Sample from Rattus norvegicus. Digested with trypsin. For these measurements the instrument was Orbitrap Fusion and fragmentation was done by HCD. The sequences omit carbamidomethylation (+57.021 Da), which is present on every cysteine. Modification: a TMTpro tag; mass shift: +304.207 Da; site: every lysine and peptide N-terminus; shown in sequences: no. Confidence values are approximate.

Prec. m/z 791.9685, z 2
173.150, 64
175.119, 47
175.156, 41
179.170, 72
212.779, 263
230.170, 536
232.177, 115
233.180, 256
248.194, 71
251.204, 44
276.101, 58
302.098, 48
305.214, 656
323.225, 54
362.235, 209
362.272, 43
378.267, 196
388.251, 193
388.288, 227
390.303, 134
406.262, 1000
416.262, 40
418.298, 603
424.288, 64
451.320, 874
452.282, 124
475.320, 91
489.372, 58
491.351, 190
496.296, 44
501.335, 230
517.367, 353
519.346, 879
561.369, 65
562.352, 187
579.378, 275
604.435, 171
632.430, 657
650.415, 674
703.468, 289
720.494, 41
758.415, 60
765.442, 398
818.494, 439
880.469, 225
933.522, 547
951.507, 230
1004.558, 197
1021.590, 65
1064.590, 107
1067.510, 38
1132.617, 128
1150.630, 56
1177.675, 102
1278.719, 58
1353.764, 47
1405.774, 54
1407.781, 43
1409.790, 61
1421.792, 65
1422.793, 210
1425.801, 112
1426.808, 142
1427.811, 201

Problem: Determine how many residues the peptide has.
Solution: 9 residues long.

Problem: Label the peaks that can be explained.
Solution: {"302.098": "internal ADD", "305.214": "intact tag", "378.267": "a(1)", "406.262": "b(1)", "451.320": "y(1)", "491.351": "a(2)", "501.335": "b(2)-18", "519.346": "b(2)", "561.369": "y(2)-18", "562.352": "y(2)-17", "579.378": "y(2)", "604.435": "a(3)", "632.430": "b(3)", "650.415": "y(3)", "703.468": "b(4)", "765.442": "y(4)", "818.494": "b(5)", "880.469": "y(5)", "933.522": "b(6)", "951.507": "y(6)", "1004.558": "b(7)", "1064.590": "y(7)", "1132.617": "b(8)", "1177.675": "y(8)"}

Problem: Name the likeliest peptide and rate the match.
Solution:
1. TLLADDAQK (99%)